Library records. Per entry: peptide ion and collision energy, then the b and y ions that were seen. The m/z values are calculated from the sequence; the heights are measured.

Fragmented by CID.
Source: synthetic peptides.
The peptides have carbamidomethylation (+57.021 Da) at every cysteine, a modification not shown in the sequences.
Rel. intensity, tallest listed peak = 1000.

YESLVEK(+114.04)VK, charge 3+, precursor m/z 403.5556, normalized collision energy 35
(147.1128 180) y1
(244.6632 70) y3 2+
(246.1812 380) y2
(293.1132 310) b2
(309.1845 100) y4 2+
(358.7187 230) y5 2+
(380.1452 160) b3
(415.2607 40) y6 2+
(458.7767 1000) y7 2+
(482.2427 80) b7 2+
(488.3191 600) y3
(493.2293 460) b4
(523.2980 50) y8 2+
(592.2977 200) b5
(617.3617 620) y4
(716.4301 130) y5
(721.3403 40) b6

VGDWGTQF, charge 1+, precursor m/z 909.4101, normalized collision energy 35
(294.1448 20) y2
(395.1925 40) y3
(452.2140 60) y4
(458.2034 70) b4
(515.2249 100) b5
(616.2725 320) b6
(638.2933 240) y5
(744.3311 1000) b7
(753.3203 70) y6
(810.3417 30) y7

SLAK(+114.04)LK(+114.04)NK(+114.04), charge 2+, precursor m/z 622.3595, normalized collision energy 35
(201.1234 160) b2
(261.1557 420) y1
(272.1605 50) b3
(314.1949 160) b5 2+
(375.1987 670) y2
(435.2638 20) b6 2+
(486.7829 420) y5 2+
(492.2853 140) b7 2+
(514.2984 660) b4
(522.3015 1000) y6 2+
(578.8435 170) y7 2+
(617.3365 130) y3
(627.3824 90) b5
(730.4206 670) y4
(869.5203 780) b6
(972.5585 240) y5
(983.5632 620) b7
(1043.5956 210) y6

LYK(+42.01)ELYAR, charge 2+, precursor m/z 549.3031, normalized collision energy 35
(175.1190 30) y1
(246.1561 140) y2
(277.1547 160) b2
(409.2194 380) y3
(411.2294 540) y6 2+
(447.2602 530) b3
(492.7611 410) y7 2+
(522.3035 280) y4
(576.3028 130) b4
(651.3461 820) y5
(689.3868 160) b5
(821.4516 1000) y6
(852.4502 110) b6
(923.4873 50) b7
(984.5149 40) y7

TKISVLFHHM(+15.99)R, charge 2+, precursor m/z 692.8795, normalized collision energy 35
(230.1499 211) b2
(322.1544 158) y2
(343.2340 263) b3
(395.2471 316) b7 2+
(428.7160 105) y6 2+
(430.2660 105) b4
(459.2133 474) y3
(463.7766 105) b8 2+
(478.2502 53) y7 2+
(521.7662 211) y8 2+
(529.3344 421) b5
(532.3060 263) b9 2+
(578.3082 1000) y9 2+
(596.2722 947) y4
(605.8237 211) b10 2+
(642.4185 526) b6
(743.3406 842) y5
(789.4869 368) b7
(856.4247 737) y6
(926.5458 526) b8
(955.4930 263) y7
(1042.5251 526) y8
(1063.6047 211) b9
(1155.6091 263) y9
(1210.6401 158) b10